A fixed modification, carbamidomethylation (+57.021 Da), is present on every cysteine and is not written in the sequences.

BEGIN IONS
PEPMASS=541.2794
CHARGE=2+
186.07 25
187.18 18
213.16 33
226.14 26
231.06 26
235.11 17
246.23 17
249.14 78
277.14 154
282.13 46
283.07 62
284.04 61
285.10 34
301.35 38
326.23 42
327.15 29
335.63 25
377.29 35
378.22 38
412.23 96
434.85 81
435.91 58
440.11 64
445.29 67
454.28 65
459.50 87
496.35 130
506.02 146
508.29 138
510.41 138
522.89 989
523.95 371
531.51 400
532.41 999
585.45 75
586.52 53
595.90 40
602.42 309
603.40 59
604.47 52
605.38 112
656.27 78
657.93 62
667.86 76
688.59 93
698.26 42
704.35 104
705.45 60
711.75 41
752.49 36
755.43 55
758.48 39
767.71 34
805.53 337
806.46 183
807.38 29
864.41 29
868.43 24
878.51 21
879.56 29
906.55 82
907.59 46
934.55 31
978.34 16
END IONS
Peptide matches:
- FETVDLTTR: 0.99
Calculated monoisotopic mass: 1080.5451 Da
Backbone bonds with an ion: 6 of 8
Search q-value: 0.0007
Measured neutral mass: 1080.544 Da
Marked peaks:
a2: 249.14
b2: 277.14
y3: 377.29
b3: 378.22
precursor-H2O^2: 532.41
y5: 605.38
y6: 704.35
y7: 805.53
b7: 806.46
b7 M+1: 807.38
y8: 934.55

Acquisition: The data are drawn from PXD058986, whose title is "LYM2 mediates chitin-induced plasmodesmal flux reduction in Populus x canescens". organism=Populus tremula x Populus alba. The study asks whether poplar LYM2 paralogs and PcLYM2-2 splice variants are made as proteins and bind chitin. Leaf protein extracts of soil-grown grey poplar were enriched on chitin magnetic beads, and the pull-downs were separated by SDS-PAGE, digested in-gel and analysed by LC-MS/MS; there is no control group. Conditions of this sample: strain: INRA 717-1B4; material: leaf; extract: chitin bead affinity pull-down, SDS-PAGE gel slice in-gel tryptic digest. Peptides were produced with trypsin as the protease. The peptides were measured on LTQ Orbitrap Velos. Fragments were measured at unit resolution, so match them within 0.5 m/z.